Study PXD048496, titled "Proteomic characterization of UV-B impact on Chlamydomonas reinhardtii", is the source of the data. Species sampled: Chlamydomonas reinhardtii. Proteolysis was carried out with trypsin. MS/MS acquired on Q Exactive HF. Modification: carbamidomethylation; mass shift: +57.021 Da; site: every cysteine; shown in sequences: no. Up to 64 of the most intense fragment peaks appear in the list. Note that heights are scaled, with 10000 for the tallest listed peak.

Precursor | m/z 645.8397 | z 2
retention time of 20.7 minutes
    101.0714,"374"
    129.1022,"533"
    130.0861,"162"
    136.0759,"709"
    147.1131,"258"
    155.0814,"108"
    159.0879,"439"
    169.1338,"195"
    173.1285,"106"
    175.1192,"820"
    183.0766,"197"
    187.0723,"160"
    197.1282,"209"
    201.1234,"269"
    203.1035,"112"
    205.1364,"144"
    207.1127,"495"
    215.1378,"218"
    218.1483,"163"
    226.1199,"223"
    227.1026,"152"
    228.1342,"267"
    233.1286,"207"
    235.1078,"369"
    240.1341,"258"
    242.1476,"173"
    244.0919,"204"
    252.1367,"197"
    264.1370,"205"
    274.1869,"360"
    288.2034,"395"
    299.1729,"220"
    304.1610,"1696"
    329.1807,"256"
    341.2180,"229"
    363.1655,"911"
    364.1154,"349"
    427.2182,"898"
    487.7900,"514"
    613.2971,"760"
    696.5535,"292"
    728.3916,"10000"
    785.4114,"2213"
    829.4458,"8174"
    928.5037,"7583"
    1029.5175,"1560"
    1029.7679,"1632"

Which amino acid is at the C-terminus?
Arginine, R.

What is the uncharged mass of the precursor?
A neutral mass of 1289.665 Da follows from (m/z − 1.00728) × 2.

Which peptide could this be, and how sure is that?
YAQVTPVIDER (99%)

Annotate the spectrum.
728.39 is y_6 | 829.45 is y_7 | 928.50 is y_8 | 304.16 is y_2 | 363.17 is b_3 | 175.12 is y_1 | 136.08 is imm(Y) | 207.11 is a_2 | 101.07 is imm(Q) | 235.11 is b_2 | 201.12 is internal-VT | 228.13 is internal-QV | 329.18 is internal-QVT | 299.17 is internal-AQV | 197.13 is internal-PV | 169.13 is internal-PV-CO | 173.13 is internal-VT-CO

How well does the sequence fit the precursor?
The m/z should be 645.8381 in theory, so the error is +2.5 ppm.